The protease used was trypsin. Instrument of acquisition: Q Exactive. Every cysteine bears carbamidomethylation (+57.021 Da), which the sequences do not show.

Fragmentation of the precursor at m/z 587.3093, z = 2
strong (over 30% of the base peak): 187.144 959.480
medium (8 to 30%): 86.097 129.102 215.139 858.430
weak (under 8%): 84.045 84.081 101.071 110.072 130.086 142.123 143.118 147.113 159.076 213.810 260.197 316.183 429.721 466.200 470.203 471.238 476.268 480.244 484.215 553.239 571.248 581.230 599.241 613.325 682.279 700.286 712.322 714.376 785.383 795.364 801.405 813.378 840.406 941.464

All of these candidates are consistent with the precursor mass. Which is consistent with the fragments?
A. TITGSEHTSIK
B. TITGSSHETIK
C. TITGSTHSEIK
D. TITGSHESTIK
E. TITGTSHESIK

Option: C; peptide: TITGSTHSEIK.

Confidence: 99%
Peak assignments:
84.045 immonium E-18
84.081 immonium K-17
86.097 immonium L/I
110.072 immonium H
129.102 y1-18
130.086 y1-17
147.113 y1
159.076 internal-TG
187.144 a2
215.139 b2
260.197 y2
316.183 b3
429.721 y8^2
471.238 y9-18^2
476.268 y4
480.244 y9^2
613.325 y5
714.376 y6
785.383 b8
801.405 y7
840.406 y8-18
858.430 y8
941.464 y9-18
959.480 y9